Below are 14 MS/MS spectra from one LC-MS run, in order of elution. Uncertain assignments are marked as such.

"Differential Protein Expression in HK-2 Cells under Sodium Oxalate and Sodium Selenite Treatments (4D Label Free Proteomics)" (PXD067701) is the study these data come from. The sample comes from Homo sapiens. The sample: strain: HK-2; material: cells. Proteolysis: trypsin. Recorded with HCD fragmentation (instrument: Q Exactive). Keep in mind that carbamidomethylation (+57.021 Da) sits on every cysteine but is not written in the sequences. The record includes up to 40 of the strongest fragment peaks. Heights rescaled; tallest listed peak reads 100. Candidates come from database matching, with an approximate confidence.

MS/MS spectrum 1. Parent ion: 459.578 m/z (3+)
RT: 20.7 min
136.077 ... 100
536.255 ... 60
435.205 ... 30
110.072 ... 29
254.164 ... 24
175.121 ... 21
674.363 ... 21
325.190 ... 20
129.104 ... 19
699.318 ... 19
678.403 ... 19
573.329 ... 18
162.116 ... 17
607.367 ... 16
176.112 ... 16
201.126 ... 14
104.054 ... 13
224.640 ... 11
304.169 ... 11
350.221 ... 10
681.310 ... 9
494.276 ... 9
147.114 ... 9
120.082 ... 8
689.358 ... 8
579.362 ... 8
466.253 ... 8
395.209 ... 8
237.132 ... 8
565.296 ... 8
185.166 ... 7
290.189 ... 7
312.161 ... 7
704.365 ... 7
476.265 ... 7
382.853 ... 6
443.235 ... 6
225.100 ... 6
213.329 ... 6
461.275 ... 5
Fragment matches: 104.054 M immonium, 110.072 H immonium, 136.077 Y immonium, 175.121 y1, 185.166 a2, 225.100 internal-HS, 304.169 y2, 350.221 b3, 395.209 internal-HSGL, 435.205 y3, 476.265 b5-H2O, 494.276 b5, 536.255 y4, 579.362 a6, 607.367 b6, 678.403 b7, 681.310 y5-H2O, 699.318 y5
What it could be:
1. IVHSGLAYTMER - 0.99
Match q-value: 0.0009
Order taken from the database: I1-H3, S4-G5

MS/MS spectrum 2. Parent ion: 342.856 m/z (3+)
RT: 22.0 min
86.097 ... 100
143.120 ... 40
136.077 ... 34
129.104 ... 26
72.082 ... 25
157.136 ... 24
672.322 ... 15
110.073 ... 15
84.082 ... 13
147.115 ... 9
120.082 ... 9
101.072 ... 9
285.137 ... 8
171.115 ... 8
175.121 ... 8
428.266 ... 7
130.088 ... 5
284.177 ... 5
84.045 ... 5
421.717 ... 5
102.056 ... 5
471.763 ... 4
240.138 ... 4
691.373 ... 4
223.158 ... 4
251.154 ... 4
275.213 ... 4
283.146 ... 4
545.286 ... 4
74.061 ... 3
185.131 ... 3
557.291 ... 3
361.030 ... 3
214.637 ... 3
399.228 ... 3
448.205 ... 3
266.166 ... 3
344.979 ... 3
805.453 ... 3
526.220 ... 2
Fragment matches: 74.061 y1^2, 84.082 K-NH3 immonium, 86.097 L/I immonium, 110.073 H immonium, 129.104 y1-H2O, 130.088 y1-NH3, 143.120 internal-LG-CO, 147.115 y1, 157.136 a2, 171.115 internal-LG, 185.131 b2, 223.158 internal-LH-CO, 251.154 internal-LH, 266.166 y2-H2O, 284.177 y2, 399.228 internal-LGID, 421.717 y7^2, 557.291 y4, 672.322 y5
What it could be:
1. ALGIDCLHK - 0.80
2. something else - 0.20

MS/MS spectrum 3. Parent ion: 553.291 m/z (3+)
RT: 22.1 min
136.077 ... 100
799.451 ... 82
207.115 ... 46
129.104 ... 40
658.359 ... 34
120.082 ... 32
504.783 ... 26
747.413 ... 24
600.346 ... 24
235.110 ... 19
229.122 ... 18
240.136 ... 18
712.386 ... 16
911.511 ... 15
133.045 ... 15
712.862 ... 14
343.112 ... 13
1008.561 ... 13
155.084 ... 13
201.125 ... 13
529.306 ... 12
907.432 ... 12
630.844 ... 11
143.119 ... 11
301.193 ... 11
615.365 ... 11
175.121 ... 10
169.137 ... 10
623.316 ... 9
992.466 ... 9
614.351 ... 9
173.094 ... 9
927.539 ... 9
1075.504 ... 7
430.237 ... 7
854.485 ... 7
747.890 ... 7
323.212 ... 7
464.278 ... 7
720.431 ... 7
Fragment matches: 120.082 F immonium, 136.077 Y immonium, 175.121 y1, 207.115 a2, 235.110 b2, 464.278 y8^2, 615.365 y5, 630.844 y11^2, 747.890 y13^2, 799.451 y7, 927.539 y8
What it could be:
1. YAYGFEKPSAIQQR - 0.99
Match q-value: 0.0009
Order taken from the database: G4-E6, P8-S9, A10-Q13

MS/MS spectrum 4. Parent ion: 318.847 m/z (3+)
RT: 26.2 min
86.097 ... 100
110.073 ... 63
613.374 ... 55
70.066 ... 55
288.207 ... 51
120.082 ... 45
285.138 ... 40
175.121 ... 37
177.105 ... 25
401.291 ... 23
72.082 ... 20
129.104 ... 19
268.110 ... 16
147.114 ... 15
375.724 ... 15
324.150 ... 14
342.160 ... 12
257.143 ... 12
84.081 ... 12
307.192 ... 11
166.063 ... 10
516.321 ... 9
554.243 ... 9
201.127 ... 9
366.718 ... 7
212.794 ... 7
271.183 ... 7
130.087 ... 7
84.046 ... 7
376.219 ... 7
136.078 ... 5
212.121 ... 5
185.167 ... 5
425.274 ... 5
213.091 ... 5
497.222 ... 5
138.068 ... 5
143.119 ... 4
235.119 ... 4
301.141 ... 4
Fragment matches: 70.066 P immonium, 86.097 L/I immonium, 110.073 H immonium, 120.082 F immonium, 175.121 y1, 177.105 a2, 213.091 internal-PD, 257.143 internal-FH-CO, 271.183 y2-NH3, 285.138 internal-FH, 288.207 y2, 307.192 y5^2, 324.150 b3-H2O, 342.160 b3, 366.718 y6-H2O^2, 375.724 y6^2, 401.291 y3, 497.222 internal-FHPD, 516.321 y4, 554.243 b5, 613.374 y5
What it could be:
1. GFHPDLLR - 0.99
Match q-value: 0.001
Order taken from the database: G1-F2

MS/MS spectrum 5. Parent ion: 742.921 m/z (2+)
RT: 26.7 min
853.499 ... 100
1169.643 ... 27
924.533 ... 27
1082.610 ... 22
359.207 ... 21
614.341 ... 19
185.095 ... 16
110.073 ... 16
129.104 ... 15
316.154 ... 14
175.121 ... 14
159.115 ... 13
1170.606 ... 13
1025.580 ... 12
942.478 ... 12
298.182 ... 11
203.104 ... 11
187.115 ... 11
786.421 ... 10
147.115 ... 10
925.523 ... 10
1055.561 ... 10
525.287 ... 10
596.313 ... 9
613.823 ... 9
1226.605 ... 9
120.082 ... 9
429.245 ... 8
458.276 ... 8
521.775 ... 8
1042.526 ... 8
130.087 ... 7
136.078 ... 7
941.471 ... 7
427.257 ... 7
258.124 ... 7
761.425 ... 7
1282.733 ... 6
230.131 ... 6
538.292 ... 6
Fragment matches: 175.121 y1, 185.095 b2-H2O, 203.104 b2, 298.182 b3-H2O, 359.207 y3, 427.257 y9^2, 458.276 y4, 853.499 y9, 924.533 y10, 1025.580 y11, 1082.610 y12, 1169.643 y13, 1282.733 y14
What it could be:
1. TTLSGTAPAAGVVPSR - 0.99
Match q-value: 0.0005
Order taken from the database: P8-V12, P14-S15

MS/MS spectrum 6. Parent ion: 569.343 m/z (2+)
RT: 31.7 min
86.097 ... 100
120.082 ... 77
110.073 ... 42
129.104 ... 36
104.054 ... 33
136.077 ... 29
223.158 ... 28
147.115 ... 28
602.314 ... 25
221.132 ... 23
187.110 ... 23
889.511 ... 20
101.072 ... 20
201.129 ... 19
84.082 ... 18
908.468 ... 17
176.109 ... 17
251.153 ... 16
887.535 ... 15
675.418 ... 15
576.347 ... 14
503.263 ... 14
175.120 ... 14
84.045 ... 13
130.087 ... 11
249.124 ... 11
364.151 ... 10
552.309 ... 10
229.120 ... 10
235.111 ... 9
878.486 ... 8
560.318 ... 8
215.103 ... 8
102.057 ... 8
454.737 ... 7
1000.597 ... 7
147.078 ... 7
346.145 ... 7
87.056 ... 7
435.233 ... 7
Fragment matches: 84.045 E-H2O immonium, 84.082 K-NH3 immonium, 86.097 L/I immonium, 87.056 N immonium, 102.057 E immonium, 110.073 H immonium, 129.104 y1-H2O, 130.087 y1-NH3, 147.115 y1, 223.158 a2, 251.153 b2, 878.486 b8, 887.535 y8
What it could be:
1. HIETVINALK - 0.75
2. something else - 0.25

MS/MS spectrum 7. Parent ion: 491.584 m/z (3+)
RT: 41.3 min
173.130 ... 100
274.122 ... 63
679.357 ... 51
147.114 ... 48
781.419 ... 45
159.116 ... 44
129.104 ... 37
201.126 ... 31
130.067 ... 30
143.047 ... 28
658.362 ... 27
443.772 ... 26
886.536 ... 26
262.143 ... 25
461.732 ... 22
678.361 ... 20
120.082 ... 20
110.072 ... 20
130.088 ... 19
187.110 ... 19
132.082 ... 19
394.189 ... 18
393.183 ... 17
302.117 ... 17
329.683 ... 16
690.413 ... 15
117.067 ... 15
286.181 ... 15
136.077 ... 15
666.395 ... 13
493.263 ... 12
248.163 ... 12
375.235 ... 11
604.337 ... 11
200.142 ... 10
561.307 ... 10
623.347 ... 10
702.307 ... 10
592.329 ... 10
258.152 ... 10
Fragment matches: 110.072 H immonium, 117.067 a2, 129.104 y1-H2O, 130.067 y2-NH3^2, 130.088 y1-NH3, 136.077 Y immonium, 147.114 y1, 329.683 y5^2, 561.307 y4, 658.362 y5
What it could be:
1. GSAGHYELPWVEK - 0.60
2. something else - 0.40

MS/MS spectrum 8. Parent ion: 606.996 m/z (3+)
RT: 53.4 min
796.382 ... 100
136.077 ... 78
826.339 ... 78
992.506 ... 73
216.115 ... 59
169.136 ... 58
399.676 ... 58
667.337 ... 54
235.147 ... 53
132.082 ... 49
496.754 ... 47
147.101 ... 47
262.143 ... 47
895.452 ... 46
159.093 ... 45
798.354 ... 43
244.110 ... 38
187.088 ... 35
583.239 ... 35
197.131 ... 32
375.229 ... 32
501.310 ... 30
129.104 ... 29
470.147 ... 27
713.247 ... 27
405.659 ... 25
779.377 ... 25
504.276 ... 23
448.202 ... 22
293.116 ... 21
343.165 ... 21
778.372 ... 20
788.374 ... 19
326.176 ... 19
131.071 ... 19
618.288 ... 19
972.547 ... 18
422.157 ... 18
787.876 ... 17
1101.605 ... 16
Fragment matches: 136.077 Y immonium, 235.147 a2, 501.310 y4, 972.547 y9
What it could be:
1. YVLNDLEAEASLPEKK - 0.60
2. something else - 0.40

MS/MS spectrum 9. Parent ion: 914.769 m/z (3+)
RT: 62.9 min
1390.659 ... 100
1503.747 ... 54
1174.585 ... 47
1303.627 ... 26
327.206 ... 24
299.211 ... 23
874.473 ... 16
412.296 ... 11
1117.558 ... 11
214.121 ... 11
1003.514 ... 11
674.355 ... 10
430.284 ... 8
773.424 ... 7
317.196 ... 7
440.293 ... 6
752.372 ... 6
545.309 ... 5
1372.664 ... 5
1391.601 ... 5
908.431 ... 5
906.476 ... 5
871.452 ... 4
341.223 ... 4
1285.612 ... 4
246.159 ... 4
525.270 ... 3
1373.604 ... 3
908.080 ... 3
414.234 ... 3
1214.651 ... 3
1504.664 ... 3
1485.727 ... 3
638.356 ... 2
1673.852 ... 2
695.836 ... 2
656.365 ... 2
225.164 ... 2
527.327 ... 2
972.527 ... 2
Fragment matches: 906.476 y7-NH3, 908.080 p-H2O^3, 908.431 p-NH3^3, 1285.612 y10
What it could be:
1. ENSDLSEKLEYFSCDHQELLQR as its M+2 isotope - 0.50
2. something else - 0.50

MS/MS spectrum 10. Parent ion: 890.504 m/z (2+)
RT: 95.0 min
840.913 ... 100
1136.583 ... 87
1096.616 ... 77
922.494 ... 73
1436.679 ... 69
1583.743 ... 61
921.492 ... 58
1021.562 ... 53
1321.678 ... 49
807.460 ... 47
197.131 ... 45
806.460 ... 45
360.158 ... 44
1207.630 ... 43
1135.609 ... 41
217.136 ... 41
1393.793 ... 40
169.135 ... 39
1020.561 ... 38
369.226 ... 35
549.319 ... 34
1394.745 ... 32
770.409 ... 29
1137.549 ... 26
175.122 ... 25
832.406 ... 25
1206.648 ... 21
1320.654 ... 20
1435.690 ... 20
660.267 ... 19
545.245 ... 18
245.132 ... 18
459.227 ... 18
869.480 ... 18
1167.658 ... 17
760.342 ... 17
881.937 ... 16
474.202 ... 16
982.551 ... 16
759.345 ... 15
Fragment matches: 175.122 y1, 369.226 y3, 770.409 y6, 869.480 y7, 982.551 y8, 1393.793 y12, 1394.745 b13-NH3
What it could be:
1. LATTPNSLLVSWQPPR - 0.85
2. something else - 0.15
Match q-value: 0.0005
Order taken from the database: L1-T4, P5-L8, S11-Q13

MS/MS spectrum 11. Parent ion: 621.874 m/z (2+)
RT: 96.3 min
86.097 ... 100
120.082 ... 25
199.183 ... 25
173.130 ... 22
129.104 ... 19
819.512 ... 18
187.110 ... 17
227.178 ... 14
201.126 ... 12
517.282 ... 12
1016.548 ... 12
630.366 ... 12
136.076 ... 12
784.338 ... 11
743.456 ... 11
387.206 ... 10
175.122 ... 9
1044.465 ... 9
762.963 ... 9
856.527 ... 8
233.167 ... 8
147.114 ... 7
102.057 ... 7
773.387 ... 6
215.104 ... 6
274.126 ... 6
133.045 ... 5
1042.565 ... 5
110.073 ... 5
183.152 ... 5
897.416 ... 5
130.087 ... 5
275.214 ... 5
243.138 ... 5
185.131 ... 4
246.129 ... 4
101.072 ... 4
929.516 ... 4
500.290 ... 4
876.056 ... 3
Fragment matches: 86.097 L/I immonium, 102.057 E immonium, 133.045 C(cam) immonium, 175.122 y1, 199.183 a2, 227.178 b2, 246.129 internal-LC-CO, 274.126 internal-LC, 387.206 b3, 500.290 b4, 517.282 y5, 630.366 y6, 743.456 y7, 856.527 y8, 1016.548 y9
What it could be:
1. ILCLLLGGVER - 0.99
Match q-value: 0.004
Order taken from the database: G7-E10

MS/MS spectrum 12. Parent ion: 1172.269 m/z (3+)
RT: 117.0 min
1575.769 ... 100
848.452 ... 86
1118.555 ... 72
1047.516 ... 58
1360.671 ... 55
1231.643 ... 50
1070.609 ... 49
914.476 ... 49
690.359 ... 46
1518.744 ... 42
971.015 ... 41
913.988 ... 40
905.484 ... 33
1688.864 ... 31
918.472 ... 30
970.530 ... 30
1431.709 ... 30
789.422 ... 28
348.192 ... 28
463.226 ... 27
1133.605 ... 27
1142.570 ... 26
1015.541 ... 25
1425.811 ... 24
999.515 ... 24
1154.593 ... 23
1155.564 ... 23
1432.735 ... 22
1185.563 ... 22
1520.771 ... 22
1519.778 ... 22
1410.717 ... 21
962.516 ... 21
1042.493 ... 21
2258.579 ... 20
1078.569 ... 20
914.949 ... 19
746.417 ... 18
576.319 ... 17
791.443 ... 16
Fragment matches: 348.192 y4, 463.226 y5, 690.359 y7, 746.417 b14-H2O^2, 789.422 y8, 848.452 b16^2, 913.988 b17^2, 918.472 y9, 970.530 b18^2, 1047.516 y10, 1118.555 y11, 1142.570 b22^2, 1231.643 y12, 1360.671 y13, 1431.709 y14, 1518.744 y15, 1575.769 y16, 1688.864 y17
What it could be:
1. TIGTKPVAHIDQFTADMLGSAELAEEVNLN[Deamidated]GSGK - 0.85
2. something else - 0.15
Order taken from the database: T1-D16, N28-L29, G31-K34

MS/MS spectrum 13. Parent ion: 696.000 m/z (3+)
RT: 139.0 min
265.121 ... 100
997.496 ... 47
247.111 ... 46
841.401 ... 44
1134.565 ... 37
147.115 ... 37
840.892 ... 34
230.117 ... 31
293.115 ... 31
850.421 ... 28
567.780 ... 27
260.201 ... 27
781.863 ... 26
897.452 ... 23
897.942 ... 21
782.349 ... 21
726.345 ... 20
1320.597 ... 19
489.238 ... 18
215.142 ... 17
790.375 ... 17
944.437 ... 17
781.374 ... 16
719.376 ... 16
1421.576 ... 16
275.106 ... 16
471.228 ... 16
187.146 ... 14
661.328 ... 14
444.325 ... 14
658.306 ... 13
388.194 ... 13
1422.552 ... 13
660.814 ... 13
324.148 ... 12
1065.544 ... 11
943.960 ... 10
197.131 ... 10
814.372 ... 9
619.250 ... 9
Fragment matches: 147.115 y1, 187.146 y3^2, 197.131 internal-LT-H2O, 215.142 internal-LT, 230.117 internal-TQ, 260.201 y2, 265.121 a2, 275.106 b2-H2O, 293.115 b2, 324.148 internal-WH, 388.194 b3-H2O, 444.325 y4, 489.238 b4-H2O, 567.780 y9^2, 660.814 y10^2, 719.376 y6, 726.345 y11^2, 781.374 y12-H2O^2, 781.863 y12-NH3^2, 790.375 y12^2, 840.892 y13^2, 841.401 y13^2 isotope, 850.421 y7, 897.452 y14^2, 997.496 y8, 1134.565 y9, 1320.597 y10
What it could be:
1. EYLTQMWHFMCDALIK - 0.99
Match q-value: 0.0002
Order taken from the database: E1-Y2, C11-D12

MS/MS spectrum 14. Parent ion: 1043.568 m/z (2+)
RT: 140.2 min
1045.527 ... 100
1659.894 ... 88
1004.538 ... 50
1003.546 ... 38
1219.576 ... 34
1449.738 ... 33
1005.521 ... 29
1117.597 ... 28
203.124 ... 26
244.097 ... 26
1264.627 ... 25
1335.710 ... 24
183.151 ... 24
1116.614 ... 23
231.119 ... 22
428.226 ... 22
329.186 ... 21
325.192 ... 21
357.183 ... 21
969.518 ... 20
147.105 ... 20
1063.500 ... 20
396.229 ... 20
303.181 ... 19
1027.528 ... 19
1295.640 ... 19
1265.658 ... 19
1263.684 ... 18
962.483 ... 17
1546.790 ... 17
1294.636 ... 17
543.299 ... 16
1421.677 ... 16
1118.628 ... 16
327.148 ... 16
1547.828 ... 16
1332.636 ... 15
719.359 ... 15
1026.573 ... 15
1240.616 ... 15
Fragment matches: 244.097 b3, 357.183 b4, 1116.614 y11, 1263.684 y12
What it could be:
1. AGDLAPINAFIGGLAAQEVMK - 0.60
2. something else - 0.40